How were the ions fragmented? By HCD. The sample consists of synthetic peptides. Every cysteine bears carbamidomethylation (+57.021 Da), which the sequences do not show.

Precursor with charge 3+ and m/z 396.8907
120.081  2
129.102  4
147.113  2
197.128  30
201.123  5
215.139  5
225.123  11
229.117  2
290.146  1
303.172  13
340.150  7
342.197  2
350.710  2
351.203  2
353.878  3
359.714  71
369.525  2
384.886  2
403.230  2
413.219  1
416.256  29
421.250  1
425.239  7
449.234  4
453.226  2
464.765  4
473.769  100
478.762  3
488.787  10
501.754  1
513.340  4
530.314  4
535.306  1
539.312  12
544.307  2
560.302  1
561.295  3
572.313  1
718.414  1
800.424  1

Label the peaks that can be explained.
473.769 (y8^2), 359.714 (y6^2), 416.256 (y7^2), 303.172 (y5^2), 225.123 (y4^2), 340.150 (b3-H2O), 215.139 (a2), 201.123 (internal-LD-CO), 530.314 (y9^2), 464.765 (b8^2), 449.234 (y4), 129.102 (y1-H2O), 353.878 (y9^3), 147.113 (y1), 350.710 (y6-H2O^2), 351.203 (y6-NH3^2), 229.117 (internal-LD), 718.414 (y6)

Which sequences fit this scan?
ELDILRTSNK
Est. probability: 99%